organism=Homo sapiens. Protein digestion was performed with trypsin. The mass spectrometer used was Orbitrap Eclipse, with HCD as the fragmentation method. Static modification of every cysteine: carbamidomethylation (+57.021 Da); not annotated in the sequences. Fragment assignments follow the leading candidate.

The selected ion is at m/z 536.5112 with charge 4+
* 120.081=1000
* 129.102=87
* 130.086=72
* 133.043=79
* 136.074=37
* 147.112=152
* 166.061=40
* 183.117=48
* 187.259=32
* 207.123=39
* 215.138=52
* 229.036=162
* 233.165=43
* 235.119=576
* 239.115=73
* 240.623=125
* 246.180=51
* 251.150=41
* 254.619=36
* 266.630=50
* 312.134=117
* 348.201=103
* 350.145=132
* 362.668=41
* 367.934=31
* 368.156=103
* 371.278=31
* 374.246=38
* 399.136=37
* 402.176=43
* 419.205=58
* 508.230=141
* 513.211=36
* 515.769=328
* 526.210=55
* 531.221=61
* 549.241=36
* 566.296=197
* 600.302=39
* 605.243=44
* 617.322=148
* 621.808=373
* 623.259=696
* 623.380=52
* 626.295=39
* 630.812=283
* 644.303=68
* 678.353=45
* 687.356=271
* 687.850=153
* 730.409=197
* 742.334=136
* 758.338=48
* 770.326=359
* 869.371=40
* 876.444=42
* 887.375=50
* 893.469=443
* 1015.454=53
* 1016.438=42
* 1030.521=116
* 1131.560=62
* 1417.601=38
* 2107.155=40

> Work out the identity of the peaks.
120.08 is imm(F); 129.10 is y1-H2O; 130.09 is y1-NH3; 133.04 is imm(C(cam)); 136.07 is imm(Y); 147.11 is y1; 207.12 is a2; 235.12 is b2; 239.12 is internal TH; 246.18 is y2; 251.15 is internal HL; 254.62 is b4^2+; 312.13 is b5^2+; 348.20 is b3; 350.15 is internal ETH-H2O; 368.16 is internal ETH; 402.18 is internal THY; 508.23 is b4; 515.77 is y8^2+; 526.21 is internal HLCD; 531.22 is internal ETHY; 566.30 is y9^2+; 600.30 is y5-NH3; 605.24 is b5-H2O; 617.32 is y5; 621.81 is y10-H2O^2+; 623.26 is b5; 630.81 is y10^2+; 678.35 is y11-H2O^2+; 687.36 is y11^2+; 730.41 is y6; 742.33 is a6; 770.33 is b6; 876.44 is y7-NH3; 893.47 is y7; 1030.52 is y8

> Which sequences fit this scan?
PHLCDFIETHYLNEQVK [confident, 99%]